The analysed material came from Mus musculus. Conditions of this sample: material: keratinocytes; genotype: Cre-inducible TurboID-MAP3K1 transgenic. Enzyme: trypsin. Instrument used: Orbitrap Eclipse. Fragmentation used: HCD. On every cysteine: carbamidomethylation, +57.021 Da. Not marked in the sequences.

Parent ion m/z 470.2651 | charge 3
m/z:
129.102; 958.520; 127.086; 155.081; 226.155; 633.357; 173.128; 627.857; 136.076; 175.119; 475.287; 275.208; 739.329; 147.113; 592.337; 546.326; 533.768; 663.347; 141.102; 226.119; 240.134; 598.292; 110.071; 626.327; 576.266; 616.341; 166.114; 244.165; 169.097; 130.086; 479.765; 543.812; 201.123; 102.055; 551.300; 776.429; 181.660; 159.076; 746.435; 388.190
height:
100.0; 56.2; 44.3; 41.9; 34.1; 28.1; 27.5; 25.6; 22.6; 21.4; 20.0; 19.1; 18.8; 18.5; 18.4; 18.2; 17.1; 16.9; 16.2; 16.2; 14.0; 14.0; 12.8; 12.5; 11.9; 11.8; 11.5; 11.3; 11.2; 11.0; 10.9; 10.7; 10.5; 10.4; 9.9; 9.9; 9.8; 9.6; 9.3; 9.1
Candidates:
1. GPAPKPDLSAAEKK: 0.99
Modified residues: none | Elemental formula: C62H105N17O20 | Monoisotopic mass: 1407.7722 Da | Mass error: +0.9 ppm | Matched intensity: 74% | Backbone bonds with an ion: 10 of 13 | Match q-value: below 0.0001 | Protein: CD2-associated protein (Cd2ap, Q9JLQ0) | Location: 347-360 | Residues the ladder does not order: G1-P2, P6-D7, A11-E12
Peak annotations: 147.113 [y(1)+ +K], 275.208 [y(2)+ +K], 475.287 [y(4)+ +AE], 546.326 [y(5)+ +A], 633.357 [y(6)+ +S], 746.435 [y(7)+ +L], 958.520 [y(9)+ +PD], 479.765 [y(9)++], 543.812 [y(10)++ +K], 592.337 [y(11)++ +P], 627.857 [y(12)++ +A], 155.081 [b(2)+ +GP], 226.119 [b(3)+ +A], 663.347 [b(7)+], 776.429 [b(8)+ +L], 129.102 [y(1)-H2O+], 130.086 [y(1)-NH3+], 127.086 [a(2)+], 141.102 [internal PA-CO], 159.076 [internal SA], 169.097 [internal PA], 173.128 [internal LS-CO], 201.123 [internal LS], 226.155 [internal PK], 102.055 [imm E]